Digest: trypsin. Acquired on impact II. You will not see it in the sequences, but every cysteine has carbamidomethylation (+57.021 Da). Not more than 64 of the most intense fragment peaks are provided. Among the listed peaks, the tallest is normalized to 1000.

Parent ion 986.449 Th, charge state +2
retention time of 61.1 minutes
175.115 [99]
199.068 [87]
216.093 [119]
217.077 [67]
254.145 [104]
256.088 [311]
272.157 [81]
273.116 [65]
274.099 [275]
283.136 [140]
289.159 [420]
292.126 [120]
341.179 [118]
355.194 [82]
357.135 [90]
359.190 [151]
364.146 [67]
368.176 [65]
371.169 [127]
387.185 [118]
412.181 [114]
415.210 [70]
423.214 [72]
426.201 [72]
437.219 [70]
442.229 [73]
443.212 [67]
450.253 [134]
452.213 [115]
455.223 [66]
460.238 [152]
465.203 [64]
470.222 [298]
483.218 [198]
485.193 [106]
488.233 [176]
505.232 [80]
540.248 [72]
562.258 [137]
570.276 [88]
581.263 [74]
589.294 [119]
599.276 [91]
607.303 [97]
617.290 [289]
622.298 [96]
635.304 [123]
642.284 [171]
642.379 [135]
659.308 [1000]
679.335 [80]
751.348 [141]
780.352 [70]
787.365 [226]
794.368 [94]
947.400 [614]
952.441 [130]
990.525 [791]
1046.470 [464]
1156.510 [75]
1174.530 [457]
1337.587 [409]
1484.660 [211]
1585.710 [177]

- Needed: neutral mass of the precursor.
  In daltons, 1970.883, from (m/z − 1.00728) × 2.

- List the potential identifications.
  N(+0.98)TGLTFYQVCQPGTDNR
Match probability: 0.99
Competing matches: none in contention

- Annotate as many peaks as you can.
  199.068 is b2-H2O | 256.088 is b3-H2O | 274.099 is b3 | 289.159 is y2 | 292.126 is int(YQ) | 359.190 is a4 | 387.185 is b4 | 460.238 is a5 | 465.203 is y8-H2O++ | 470.222 is b5-H2O | 488.233 is b5 | 505.232 is y4 | 540.248 is int(TFYQ) | 562.258 is y5 | 607.303 is a6 | 617.290 is b6-H2O | 635.304 is b6 | 642.284 is y6-NH3 | 659.308 is y6 | 780.352 is b7-H2O | 787.365 is y7 | 947.400 is y8 | 1046.470 is y9 | 1156.510 is y10-H2O | 1174.530 is y10 | 1337.587 is y11 | 1484.660 is y12 | 1585.710 is y13

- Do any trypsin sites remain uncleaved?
  None present.

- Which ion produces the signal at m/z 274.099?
  m/z 274.099: b3, the first 3 residues (NTG), charge 1+.

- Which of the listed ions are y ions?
  y2, y4, y5, y6, y7, y8, y9, y10, y11, y12 and y13.

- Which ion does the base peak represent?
  The signal at m/z 659.308 corresponds to y6, namely the last 6 residues (PGTDNR), charge 1+.